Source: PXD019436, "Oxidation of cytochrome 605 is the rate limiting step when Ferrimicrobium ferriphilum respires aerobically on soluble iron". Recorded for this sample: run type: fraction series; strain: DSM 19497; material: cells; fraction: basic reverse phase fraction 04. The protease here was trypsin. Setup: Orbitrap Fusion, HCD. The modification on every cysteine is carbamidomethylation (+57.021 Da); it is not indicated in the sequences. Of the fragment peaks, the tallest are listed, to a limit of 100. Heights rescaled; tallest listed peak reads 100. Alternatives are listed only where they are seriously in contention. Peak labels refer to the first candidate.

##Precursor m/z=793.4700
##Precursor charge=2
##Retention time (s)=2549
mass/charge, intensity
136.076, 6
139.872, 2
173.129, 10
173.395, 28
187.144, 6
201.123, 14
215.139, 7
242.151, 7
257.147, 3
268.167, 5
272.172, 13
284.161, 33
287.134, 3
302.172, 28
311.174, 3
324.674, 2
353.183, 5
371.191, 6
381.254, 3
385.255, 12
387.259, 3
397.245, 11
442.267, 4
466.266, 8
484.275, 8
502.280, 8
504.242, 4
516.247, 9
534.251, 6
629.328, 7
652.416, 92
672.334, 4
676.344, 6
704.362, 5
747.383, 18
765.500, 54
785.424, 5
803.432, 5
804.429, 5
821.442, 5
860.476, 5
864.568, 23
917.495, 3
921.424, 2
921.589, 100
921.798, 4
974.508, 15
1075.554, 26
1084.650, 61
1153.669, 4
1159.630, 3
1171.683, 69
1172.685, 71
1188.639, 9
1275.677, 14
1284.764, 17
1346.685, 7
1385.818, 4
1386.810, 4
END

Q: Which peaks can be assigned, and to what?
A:
272.172 → y2+ +PR
385.255 → y3+ +I
652.416 → y6+ +PAV
765.500 → y7+ +I
864.568 → y8+ +V
921.589 → y9+ +G
1084.650 → y10+ +Y
1171.683 → y11+ +S
1284.764 → y12+ +L
1385.818 → y13+ +T
201.123 → b2+ +SL
302.172 → b3+ +T
821.442 → b8+
1153.669 → y11-H2O+
284.161 → b3-H2O+
397.245 → b4-H2O+
484.275 → b5-H2O+
704.362 → b7-H2O+
803.432 → b8-H2O+
173.129 → a2+
187.144 → int LT-CO
215.139 → int LT
268.167 → int PAV
136.076 → immonium Y
1172.685 → y11+ 13C
1386.810 → y13+ 13C

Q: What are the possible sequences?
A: {"SLTLSYGVIPAVIPR": "99%"}

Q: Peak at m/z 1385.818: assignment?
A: Peak at m/z 1385.818, assigned y13+: the last 13 residues (TLSYGVIPAVIPR), charge 1+.

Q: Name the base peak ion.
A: m/z 921.589 is labelled y9+, which refers to the last 9 residues (GVIPAVIPR), charge 1+.